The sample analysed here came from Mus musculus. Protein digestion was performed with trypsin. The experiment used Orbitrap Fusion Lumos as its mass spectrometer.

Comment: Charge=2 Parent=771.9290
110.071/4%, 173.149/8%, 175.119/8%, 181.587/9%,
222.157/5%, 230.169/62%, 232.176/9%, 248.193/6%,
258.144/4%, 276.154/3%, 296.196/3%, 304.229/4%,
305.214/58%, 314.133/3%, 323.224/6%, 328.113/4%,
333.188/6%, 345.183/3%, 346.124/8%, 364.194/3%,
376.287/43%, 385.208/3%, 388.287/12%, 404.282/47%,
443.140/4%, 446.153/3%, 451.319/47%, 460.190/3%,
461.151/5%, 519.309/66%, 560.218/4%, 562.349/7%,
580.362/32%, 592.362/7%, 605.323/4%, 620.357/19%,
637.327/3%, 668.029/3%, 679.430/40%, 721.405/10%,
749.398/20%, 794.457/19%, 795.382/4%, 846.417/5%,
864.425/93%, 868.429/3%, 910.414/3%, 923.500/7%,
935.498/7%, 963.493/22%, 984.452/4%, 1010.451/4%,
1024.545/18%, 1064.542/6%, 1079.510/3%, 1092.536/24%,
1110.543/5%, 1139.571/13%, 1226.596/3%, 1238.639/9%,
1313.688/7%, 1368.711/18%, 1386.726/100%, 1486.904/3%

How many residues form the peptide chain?
Length: 8 residues.

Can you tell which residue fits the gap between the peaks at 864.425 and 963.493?
Observed 99.068, residue mass 99.068, matched to valine (V).

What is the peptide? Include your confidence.
[+304.2071]-VDTEDVEK[+304.2071]
How sure: 99%

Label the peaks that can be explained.
451.32 -> y1, 580.36 -> y2, 679.43 -> y3, 794.46 -> y4, 923.50 -> y5, 1024.55 -> y6, 1139.57 -> y7, 404.28 -> b1, 519.31 -> b2, 620.36 -> b3, 749.40 -> b4, 864.43 -> b5, 963.49 -> b6, 1092.54 -> b7, 562.35 -> y2-H2O, 846.42 -> b5-H2O, 376.29 -> a1, 592.36 -> a3, 721.41 -> a4, 935.50 -> a6, 1064.54 -> a7, 328.11 -> int(DTE-H2O), 346.12 -> int(DTE), 461.15 -> int(DTED), 305.21 -> cleaved tag

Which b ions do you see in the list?
b1, b2, b3, b4, b5, b6 and b7.

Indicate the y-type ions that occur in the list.
y1, y2, y3, y4, y5, y6 and y7.

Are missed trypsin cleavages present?
No, none.